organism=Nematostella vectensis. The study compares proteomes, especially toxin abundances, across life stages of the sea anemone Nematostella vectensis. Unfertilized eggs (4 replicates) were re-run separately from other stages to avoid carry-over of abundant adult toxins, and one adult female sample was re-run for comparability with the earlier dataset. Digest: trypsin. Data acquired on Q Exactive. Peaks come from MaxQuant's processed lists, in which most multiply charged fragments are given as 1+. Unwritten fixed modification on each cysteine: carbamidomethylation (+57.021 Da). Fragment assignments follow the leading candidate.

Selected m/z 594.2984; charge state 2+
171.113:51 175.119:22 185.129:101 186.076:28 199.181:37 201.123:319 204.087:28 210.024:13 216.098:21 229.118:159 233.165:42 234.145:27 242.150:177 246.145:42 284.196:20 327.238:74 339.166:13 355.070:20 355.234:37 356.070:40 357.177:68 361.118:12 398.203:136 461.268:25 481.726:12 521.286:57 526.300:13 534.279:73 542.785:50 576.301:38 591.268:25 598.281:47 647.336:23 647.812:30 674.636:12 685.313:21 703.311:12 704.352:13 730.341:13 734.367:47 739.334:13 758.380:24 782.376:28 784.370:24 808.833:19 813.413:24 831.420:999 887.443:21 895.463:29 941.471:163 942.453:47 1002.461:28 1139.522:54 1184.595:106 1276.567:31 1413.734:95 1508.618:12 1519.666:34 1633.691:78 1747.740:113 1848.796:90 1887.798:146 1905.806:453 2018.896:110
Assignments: 831.420 is y8, 201.123 is a2, 242.150 is int LQ, 941.471 is y9-H2O, 229.118 is b2, 357.177 is b3, 734.367 is y7, 942.453 is y9-NH3, 598.281 is int PSADQV, 576.301 is y5, 234.145 is y2, 461.268 is y4, 813.413 is y8-H2O, 647.336 is y6, 339.166 is b3-H2O
Peptide call: DLQPSADQVSK [firm, 99%]
Modifications: none | Formula: C49H82N14O20 | Bonds covered: 7 of 10 | Precursor neutral mass: 1186.582 Da